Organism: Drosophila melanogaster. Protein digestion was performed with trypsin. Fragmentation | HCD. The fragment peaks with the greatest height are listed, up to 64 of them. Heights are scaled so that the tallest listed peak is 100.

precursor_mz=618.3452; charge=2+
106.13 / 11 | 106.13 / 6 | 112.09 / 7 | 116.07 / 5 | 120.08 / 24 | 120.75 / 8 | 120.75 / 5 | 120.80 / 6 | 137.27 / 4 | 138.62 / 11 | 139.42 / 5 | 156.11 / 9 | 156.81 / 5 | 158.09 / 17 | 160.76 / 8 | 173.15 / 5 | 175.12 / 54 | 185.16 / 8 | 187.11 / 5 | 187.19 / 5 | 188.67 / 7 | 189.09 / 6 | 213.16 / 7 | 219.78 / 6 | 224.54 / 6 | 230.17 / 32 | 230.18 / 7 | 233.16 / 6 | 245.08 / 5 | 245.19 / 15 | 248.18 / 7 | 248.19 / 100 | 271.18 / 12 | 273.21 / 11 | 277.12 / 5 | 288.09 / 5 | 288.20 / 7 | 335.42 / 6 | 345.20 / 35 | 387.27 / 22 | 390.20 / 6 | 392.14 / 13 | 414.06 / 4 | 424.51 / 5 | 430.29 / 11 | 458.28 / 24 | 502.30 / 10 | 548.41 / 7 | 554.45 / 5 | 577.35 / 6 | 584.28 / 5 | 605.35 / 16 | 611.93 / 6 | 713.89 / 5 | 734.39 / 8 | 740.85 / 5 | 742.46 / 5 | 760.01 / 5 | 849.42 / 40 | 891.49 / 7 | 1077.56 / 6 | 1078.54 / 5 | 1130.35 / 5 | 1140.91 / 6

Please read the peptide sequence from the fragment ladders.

Precursor m/z = 618.3452, charge = 2+, neutral mass = 1234.676 Da.

y ladder, read from the C-terminal end, beginning with water plus a proton (19.018):
y1 175.12: +156.10 = R
y2 288.20: +113.08 = L/I
y3 387.27: +99.07 = V
y4 502.30: +115.03 = D
y? 891.49: +389.19 = an unread stretch
Taking the last y ion from MH+ leaves 344.19 = D with the terminal +229.16

b-ion ladder, read starting at the N-terminus, from a single proton (1.007):
b1 345.20: +344.19 = D with the terminal +229.16
b2 458.28: +113.08 = L/I
b3 605.35: +147.07 = F
b4 734.39: +129.04 = E
b5 849.42: +115.03 = D
Mass difference, last b ion to MH+ minus H2O: 368.25 = an unread stretch

The peptide [TMT6plex]-DLFEDVLR is the match, with a theoretical mass of 1234.676 Da. Note that the steps do not separate L from I.

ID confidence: confident, 99%
Matched peaks: R-NH3 immonium (112.09), F immonium (120.08), y1-NH3+ (158.09), y1+ (175.12), int(VL-CO) (185.16), int(VL) (213.16), intact tag (230.17), int(ED) (245.08), y2-NH3+ (271.18), int(FE) (277.12), y2+ (288.20), b1+ (345.20), y3+ (387.27), int(LFE) (390.20), int(FED) (392.14), a2+ (430.29), b2+ (458.28), y4+ (502.30), a3+ (577.35), b3+ (605.35), b4+ (734.39), b5+ (849.42), y7+ (891.49)